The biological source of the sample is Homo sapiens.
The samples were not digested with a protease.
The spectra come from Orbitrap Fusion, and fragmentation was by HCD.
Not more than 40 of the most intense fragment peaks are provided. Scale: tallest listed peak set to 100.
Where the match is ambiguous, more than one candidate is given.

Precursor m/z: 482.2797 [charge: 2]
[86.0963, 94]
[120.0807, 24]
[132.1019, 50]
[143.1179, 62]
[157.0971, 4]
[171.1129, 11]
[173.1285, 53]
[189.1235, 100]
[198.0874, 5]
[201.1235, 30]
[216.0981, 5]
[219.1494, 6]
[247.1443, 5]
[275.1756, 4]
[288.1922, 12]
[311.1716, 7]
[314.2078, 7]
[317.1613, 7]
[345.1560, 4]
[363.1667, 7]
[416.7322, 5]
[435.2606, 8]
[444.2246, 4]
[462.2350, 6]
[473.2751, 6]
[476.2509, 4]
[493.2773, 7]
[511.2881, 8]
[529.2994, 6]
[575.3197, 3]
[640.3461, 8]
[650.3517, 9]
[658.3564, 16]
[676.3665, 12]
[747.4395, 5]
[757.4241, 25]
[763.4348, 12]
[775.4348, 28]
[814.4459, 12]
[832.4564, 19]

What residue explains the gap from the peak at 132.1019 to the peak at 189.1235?
The spacing of 57.0216 matches glycine (G), whose residue mass is 57.0215.

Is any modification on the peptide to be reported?
No modification to report.

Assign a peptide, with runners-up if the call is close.
  SLLGGTFVGI [0.99]

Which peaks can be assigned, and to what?
189.1235 y2, 86.0963 Imm-L/I, 173.1285 a2, 132.1019 y1, 201.1235 b2, 775.4348 b8, 757.4241 b8-H2O, 120.0807 Imm-F, 832.4564 b9, 658.3564 b7-H2O, 814.4459 b9-H2O, 763.4348 y8, 288.1922 y3, 676.3665 b7, 171.1129 y2-H2O, 650.3517 y7, 511.2881 b6-H2O, 435.2606 y4, 314.2078 b3, 363.1667 internal GGTF, 473.2751 precursor-H2O++, 219.1494 internal FV-CO, 529.2994 b6, 247.1443 internal FV, 747.4395 a8, 198.0874 internal GGT-H2O, 216.0981 internal GGT, 157.0971 internal VG, 575.3197 y6-H2O

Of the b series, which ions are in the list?
b2, b3, b6, b7, b8 and b9.

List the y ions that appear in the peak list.
y1, y2, y3, y4, y7 and y8.